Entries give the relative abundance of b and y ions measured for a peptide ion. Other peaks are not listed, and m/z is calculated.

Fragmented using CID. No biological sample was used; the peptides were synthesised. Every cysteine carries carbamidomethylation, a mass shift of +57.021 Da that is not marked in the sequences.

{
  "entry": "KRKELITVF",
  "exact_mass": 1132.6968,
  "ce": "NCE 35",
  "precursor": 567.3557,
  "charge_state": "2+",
  "peak_list": [[265.155, 2, "y2+"], [384.758, 4, "b6++"], [413.298, 2, "b3+"], [435.282, 9, "b7++"], [484.816, 100, "b8++"], [542.341, 2, "b4+"], [655.425, 2, "b5+"], [768.509, 14, "b6+"], [869.557, 2, "b7+"]]
}

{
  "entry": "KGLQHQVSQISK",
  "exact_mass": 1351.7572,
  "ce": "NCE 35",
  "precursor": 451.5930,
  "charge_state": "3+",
  "peak_list": [[147.113, 4, "y1+"], [234.145, 8, "y2+"], [281.663, 3, "y5++"], [282.666, 8, "b5++"], [346.696, 24, "b6++"], [347.229, 12, "y3+"], [395.227, 7, "y7++"], [396.230, 17, "b7++"], [427.266, 3, "b4+"], [439.746, 7, "b8++"], [463.756, 5, "y8++"], [475.287, 3, "y4+"], [503.775, 7, "b9++"], [560.317, 9, "b10++"], [562.320, 33, "y5+"], [564.325, 33, "b5+"], [584.328, 4, "y10++"], [603.833, 14, "b11++"], [612.838, 100, "y11++"], [661.388, 36, "y6+"], [692.384, 1, "b6+"], [789.446, 7, "y7+"]]
}

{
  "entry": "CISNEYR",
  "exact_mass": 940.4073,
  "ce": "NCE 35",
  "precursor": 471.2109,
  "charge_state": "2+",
  "peak_list": [[175.119, 3, "y1+"], [274.122, 21, "b2+"], [334.654, 1, "y5++"], [338.182, 9, "y2+"], [361.154, 4, "b3+"], [391.196, 2, "y6++"], [467.225, 1, "y3+"], [581.268, 10, "y4+"], [604.240, 2, "b5+"], [668.300, 100, "y5+"], [767.303, 1, "b6+"]]
}

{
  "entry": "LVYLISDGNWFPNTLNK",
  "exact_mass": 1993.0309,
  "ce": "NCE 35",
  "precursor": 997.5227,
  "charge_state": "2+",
  "peak_list": [[374.240, 3, "y3+"], [376.223, 3, "b3+"], [475.287, 3, "y4+"], [489.307, 6, "b4+"], [589.330, 2, "y5+"], [602.391, 9, "b5+"], [686.383, 100, "y6+"], [689.423, 2, "b6+"], [804.450, 4, "b7+"], [809.915, 3, "y14++"], [833.452, 53, "y7+"], [861.472, 3, "b8+"], [891.446, 5, "y15++"], [975.515, 5, "b9+"], [1019.531, 8, "y8+"], [1133.574, 6, "y9+"], [1161.594, 34, "b10+"], [1190.595, 11, "y10+"], [1305.622, 8, "y11+"], [1308.662, 50, "b11+"], [1392.654, 24, "y12+"], [1505.738, 6, "y13+"], [1519.758, 2, "b13+"], [1620.806, 3, "b14+"], [1733.890, 5, "b15+"], [1847.933, 1, "b16+"]]
}

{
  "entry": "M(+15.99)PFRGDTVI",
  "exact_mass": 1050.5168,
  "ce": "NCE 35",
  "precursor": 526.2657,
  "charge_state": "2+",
  "peak_list": [[231.170, 4, "y2+"], [245.095, 2, "b2+"], [360.660, 3, "b6++"], [392.164, 3, "b3+"], [411.184, 22, "b7++"], [447.245, 44, "y4+"], [452.748, 1, "y8++"], [460.718, 100, "b8++"], [504.266, 12, "y5+"], [548.265, 2, "b4+"], [660.367, 3, "y6+"], [720.313, 5, "b6+"], [807.436, 5, "y7+"], [821.361, 20, "b7+"], [904.489, 2, "y8+"], [920.429, 24, "b8+"]]
}

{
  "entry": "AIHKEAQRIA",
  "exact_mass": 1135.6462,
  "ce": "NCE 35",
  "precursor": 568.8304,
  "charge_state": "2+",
  "peak_list": [[185.128, 4, "b2+"], [322.187, 35, "b3+"], [325.685, 1, "b6++"], [359.240, 6, "y3+"], [408.240, 15, "y7++"], [450.282, 7, "b4+"], [467.764, 13, "b8++"], [476.770, 100, "y8++"], [487.299, 5, "y4+"], [524.307, 88, "b9++"], [533.312, 20, "y9++"], [558.336, 20, "y5+"], [579.325, 5, "b5+"], [650.362, 2, "b6+"], [687.378, 38, "y6+"], [778.421, 7, "b7+"], [815.473, 38, "y7+"], [934.522, 2, "b8+"]]
}

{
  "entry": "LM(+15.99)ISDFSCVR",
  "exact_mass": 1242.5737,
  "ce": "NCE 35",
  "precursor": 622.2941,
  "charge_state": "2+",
  "peak_list": [[261.127, 30, "b2+"], [274.187, 2, "y2+"], [374.211, 15, "b3+"], [434.218, 8, "y3+"], [461.243, 6, "b4+"], [492.234, 1, "y8++"], [521.250, 19, "y4+"], [565.752, 12, "y9++"], [576.270, 9, "b5+"], [668.318, 19, "y5+"], [723.338, 6, "b6+"], [783.345, 21, "y6+"], [810.370, 2, "b7+"], [870.377, 65, "y7+"], [970.401, 1, "b8+"], [983.461, 100, "y8+"], [1069.469, 4, "b9+"], [1130.497, 1, "y9+"]]
}

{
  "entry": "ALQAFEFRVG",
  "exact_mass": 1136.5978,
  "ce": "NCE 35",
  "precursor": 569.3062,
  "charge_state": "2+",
  "peak_list": [[175.108, 7, "y2+"], [185.128, 6, "b2+"], [313.187, 15, "b3+"], [331.209, 18, "y3+"], [377.698, 1, "y6++"], [384.224, 17, "b4+"], [413.216, 4, "y7++"], [477.246, 52, "y8++"], [478.277, 35, "y4+"], [482.256, 100, "b8++"], [531.293, 99, "b5+"], [533.788, 47, "y9++"], [607.320, 37, "y5+"], [660.335, 28, "b6+"], [754.388, 36, "y6+"], [807.404, 12, "b7+"], [825.425, 42, "y7+"], [953.484, 9, "y8+"], [963.505, 41, "b8+"]]
}

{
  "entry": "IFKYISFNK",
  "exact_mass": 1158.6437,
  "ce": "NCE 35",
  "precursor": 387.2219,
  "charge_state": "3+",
  "peak_list": [[248.132, 3, "y4++"], [261.156, 4, "y2+"], [276.663, 3, "b4++"], [333.205, 2, "b5++"], [376.721, 2, "b6++"], [408.224, 4, "y3+"], [450.255, 15, "b7++"], [495.256, 16, "y4+"], [523.787, 100, "y8++"], [552.318, 2, "b4+"], [608.340, 1, "y5+"], [665.402, 1, "b5+"], [771.404, 5, "y6+"]]
}

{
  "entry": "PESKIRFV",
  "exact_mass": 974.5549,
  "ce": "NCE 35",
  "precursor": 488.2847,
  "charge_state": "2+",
  "peak_list": [[227.103, 33, "b2+"], [265.155, 4, "y2+"], [314.135, 53, "b3+"], [331.721, 4, "y5++"], [356.211, 12, "b6++"], [375.237, 26, "y6++"], [421.256, 27, "y3+"], [429.745, 66, "b7++"], [439.758, 16, "y7++"], [442.230, 16, "b4+"], [534.340, 27, "y4+"], [555.314, 4, "b5+"], [662.435, 12, "y5+"], [711.415, 5, "b6+"], [749.467, 100, "y6+"], [858.483, 16, "b7+"], [878.509, 7, "y7+"]]
}

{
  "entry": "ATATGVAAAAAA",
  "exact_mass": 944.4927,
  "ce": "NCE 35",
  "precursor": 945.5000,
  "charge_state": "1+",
  "peak_list": [[445.241, 1, "y6+"], [544.309, 1, "y7+"], [572.304, 4, "b7+"], [643.341, 9, "b8+"], [714.378, 25, "b9+"], [785.415, 57, "b10+"], [856.452, 100, "b11+"]]
}

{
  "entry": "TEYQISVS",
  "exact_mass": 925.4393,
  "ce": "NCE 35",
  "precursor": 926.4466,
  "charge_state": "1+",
  "peak_list": [[292.150, 4, "y3+"], [394.161, 2, "b3+"], [405.234, 4, "y4+"], [522.219, 11, "b4+"], [533.293, 4, "y5+"], [635.304, 37, "b5+"], [696.356, 5, "y6+"], [722.336, 16, "b6+"], [821.404, 100, "b7+"]]
}

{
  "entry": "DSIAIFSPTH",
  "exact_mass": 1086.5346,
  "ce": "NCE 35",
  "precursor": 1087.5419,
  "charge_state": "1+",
  "peak_list": [[316.150, 2, "b3+"], [354.177, 55, "y3+"], [387.187, 8, "b4+"], [441.209, 45, "y4+"], [500.271, 9, "b5+"], [588.278, 64, "y5+"], [647.340, 9, "b6+"], [701.362, 35, "y6+"], [734.372, 19, "b7+"], [772.399, 47, "y7+"], [831.425, 10, "b8+"], [885.483, 15, "y8+"], [932.472, 13, "b9+"], [972.515, 100, "y9+"]]
}